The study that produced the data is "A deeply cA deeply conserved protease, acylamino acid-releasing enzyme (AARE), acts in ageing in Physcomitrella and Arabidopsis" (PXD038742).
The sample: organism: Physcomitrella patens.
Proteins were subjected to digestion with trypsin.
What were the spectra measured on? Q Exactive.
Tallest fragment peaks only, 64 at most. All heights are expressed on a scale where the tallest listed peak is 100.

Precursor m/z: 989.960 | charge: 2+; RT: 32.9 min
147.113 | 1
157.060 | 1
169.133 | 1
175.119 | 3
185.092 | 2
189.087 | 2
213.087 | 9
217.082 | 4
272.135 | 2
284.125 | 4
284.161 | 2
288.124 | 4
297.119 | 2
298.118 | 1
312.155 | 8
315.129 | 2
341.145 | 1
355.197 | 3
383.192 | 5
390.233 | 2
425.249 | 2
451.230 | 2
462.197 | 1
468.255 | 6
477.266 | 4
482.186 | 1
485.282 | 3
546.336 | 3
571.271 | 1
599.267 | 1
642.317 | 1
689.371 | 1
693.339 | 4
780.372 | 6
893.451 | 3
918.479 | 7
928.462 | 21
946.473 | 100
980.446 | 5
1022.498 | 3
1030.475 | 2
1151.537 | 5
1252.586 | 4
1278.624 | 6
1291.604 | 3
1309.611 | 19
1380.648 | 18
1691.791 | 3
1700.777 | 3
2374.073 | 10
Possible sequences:
1. SEAPDVAGTEELSSESGSVK [very high]
Modified residues: none | Calculated mass: 1977.9015 Da | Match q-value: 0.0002 | Protein: Uncharacterized protein (LOC112290514, A0A2K1JMS4) | Location: 136-155 | Observed mass: 1977.905 Da | Stretches of unproven order: S1-E2, P4-V6, S14-E15, G17-V19
Fragment annotation: {"147.113": "y1", "189.087": "a2", "217.082": "b2", "284.125": "internal-APD", "312.155": "internal-PDV", "383.192": "internal-APDV", "390.233": "y4", "477.266": "y5", "482.186": "b5-H2O", "571.271": "a6", "599.267": "b6", "693.339": "y7", "780.372": "y8", "893.451": "y9", "1022.498": "y10", "1151.537": "y11", "1252.586": "y12", "1291.604": "y13-H2O", "1309.611": "y13", "1380.648": "y14", "1691.791": "y17"}